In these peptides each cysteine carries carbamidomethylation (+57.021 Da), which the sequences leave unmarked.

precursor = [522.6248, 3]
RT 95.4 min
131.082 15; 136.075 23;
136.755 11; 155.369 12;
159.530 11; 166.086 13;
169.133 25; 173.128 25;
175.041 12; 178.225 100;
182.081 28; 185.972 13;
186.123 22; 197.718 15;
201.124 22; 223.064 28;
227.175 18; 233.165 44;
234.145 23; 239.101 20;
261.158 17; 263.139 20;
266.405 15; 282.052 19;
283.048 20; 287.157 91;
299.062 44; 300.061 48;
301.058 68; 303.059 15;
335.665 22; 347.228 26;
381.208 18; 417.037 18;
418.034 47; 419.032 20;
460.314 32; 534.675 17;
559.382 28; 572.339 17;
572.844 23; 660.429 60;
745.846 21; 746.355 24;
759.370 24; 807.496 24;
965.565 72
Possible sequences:
1) VTGM[Oxidation]PVSAFTVILSK (confidence 65%)
2) VTGMP[Oxidation]VSAFTVILSK (confidence 35%)
These differ only in where the modification sits.
Organism: Homo sapiens
Fragment annotation (first sequence): a2 at 173.128, b2 at 201.124, y2 at 234.145, y3 at 347.228, y4 at 460.314, y5 at 559.382, y11-H2O^2 at 572.339, y11-H2O^2 M+1 at 572.844, y6 at 660.429, b8 at 759.370, y7 at 807.496, y9 at 965.565

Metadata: The sample was sourced from Homo sapiens. Enzyme used for proteolysis: trypsin. The instrument was Orbitrap Fusion Lumos, and the fragmentation method was HCD.